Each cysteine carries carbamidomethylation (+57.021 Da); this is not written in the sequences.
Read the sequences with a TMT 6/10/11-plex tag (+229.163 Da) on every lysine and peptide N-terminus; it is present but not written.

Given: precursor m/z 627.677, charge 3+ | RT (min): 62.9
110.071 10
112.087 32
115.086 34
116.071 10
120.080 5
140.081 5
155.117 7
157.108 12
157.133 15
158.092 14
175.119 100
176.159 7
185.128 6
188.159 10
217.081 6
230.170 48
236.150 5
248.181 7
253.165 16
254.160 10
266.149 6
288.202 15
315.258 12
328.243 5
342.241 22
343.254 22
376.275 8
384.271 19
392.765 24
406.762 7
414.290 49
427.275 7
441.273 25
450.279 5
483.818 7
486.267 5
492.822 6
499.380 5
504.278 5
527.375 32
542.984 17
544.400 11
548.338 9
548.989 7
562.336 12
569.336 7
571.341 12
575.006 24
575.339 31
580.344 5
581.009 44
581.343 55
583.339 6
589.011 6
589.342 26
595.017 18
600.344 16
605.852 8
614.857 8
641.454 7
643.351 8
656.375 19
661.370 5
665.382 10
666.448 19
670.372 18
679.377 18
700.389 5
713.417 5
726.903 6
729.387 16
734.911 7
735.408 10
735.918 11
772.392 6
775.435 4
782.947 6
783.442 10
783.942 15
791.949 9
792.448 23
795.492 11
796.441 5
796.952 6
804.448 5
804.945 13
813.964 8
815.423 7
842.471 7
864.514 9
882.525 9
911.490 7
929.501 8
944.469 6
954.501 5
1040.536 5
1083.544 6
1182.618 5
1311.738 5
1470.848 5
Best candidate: LAIRES[+79.9663]IESEIRR
Confidence: high
Modifications: phosphorylation on S6; Theoretical neutral mass: 1880.0084 Da; Bonds covered: 6 of 12; Source protein: Transitional endoplasmic reticulum ATPase (VCP, P55072); Position in protein: 697-709; Precursor neutral mass: 1880.009 Da
Fragment ions: [(175.12, "y1+"), (343.25, "b1+"), (414.29, "b2+"), (527.38, "b3+"), (342.24, "b4++"), (406.76, "b5++"), (157.11, "y1-H2O+"), (158.09, "y1-NH3+"), (427.28, "y3-NH3+"), (643.35, "y5-NH3+"), (772.39, "y6-NH3+"), (486.27, "y8-H3PO4++"), (666.45, "b4-NH3+"), (795.49, "b5-NH3+"), (441.27, "b6-H3PO4++"), (562.34, "b8-H3PO4++"), (605.85, "b9-H3PO4++"), (670.37, "b10-H3PO4++"), (315.26, "a1+"), (499.38, "a3+"), (595.02, "precursor-H3PO4+++"), (112.09, "imm R-NH3"), (230.17, "intact tag")]

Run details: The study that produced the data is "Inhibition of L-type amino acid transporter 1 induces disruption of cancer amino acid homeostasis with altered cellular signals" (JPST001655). The sample comes from Homo sapiens. The sample: material: biliary tract cancer cells; strain: KKU-213; time: 30 min; extract: Fe(III)-IMAC phosphopeptide enrichment. The proteins were cleaved with trypsin. Run on Q Exactive.